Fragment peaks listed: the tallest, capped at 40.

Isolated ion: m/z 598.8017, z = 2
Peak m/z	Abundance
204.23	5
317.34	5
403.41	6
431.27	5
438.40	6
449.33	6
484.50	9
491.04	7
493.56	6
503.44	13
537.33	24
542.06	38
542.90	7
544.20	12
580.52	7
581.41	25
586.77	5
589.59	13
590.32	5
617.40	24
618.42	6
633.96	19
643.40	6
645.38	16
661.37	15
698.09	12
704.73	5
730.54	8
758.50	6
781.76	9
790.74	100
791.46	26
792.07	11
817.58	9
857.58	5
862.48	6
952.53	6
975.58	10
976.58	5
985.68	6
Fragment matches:
- 204.23: y_2
- 317.34: y_3
- 503.44: y_4
- 617.40: y_5
- 730.54: y_6
- 817.58: y_7
- 491.04: y_8^2+
- 449.33: b_4-H2O
- 862.48: b_7-H2O
- 975.58: b_8-H2O
- 618.42: y_5 iso1
Assignment: ESYSLNWLGK
Confidence in the match: confident
Competing matches: none found
Chemical formula: C55H81N13O17; Monoisotopic mass: 1195.5873 Da; Precursor mass error: +1.3 ppm; Order not shown by the fragments: E1-S2, G9-K10

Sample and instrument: Species in the dataset: Bathymodiolus thermophilus and Bathymodiolus azoricus. Sample conditions: material: gill tissue. Proteins were subjected to digestion with trypsin. Fragment m/z values are accurate only to about 0.5.